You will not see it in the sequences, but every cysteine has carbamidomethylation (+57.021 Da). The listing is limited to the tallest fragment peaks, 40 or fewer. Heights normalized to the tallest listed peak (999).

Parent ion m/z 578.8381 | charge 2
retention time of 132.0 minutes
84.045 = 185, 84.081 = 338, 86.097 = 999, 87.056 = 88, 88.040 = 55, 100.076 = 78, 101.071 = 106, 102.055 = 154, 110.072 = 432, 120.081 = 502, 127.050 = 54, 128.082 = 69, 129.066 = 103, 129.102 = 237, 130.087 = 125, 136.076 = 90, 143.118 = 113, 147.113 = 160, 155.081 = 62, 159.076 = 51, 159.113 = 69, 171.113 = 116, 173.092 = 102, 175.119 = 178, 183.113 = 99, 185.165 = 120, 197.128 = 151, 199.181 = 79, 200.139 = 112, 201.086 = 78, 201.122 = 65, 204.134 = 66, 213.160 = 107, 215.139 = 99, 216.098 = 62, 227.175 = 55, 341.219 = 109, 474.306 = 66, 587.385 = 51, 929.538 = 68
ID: QVNDLISVLR
Chance of being right: 0.90
Modifications: none | Chemical formula: C50H89N15O16 | Calculated mass: 1155.6612 Da | Source protein: DNA polymerase subunit gamma-2 (DDX5, H0Z2L8) | Organism: Taeniopygia guttata | Measured neutral mass: 1155.662 Da
Explained peaks: immonium L/I at 86.097 | immonium Q-NH3 at 84.045 | y1 at 175.119 | a2 at 200.139 | a1 at 101.071 | immonium N at 87.056 | y8 at 929.538 | y4 at 474.306 | immonium D at 88.040 | y5 at 587.385

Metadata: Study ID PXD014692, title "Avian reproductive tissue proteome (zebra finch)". Sample: Taeniopygia guttata. Sample conditions: run type: fraction series; extract: RIPA buffer protein extract, SDS-PAGE in-gel tryptic digest. Digestion protease: trypsin. Instrument and fragmentation method: Q Exactive, HCD.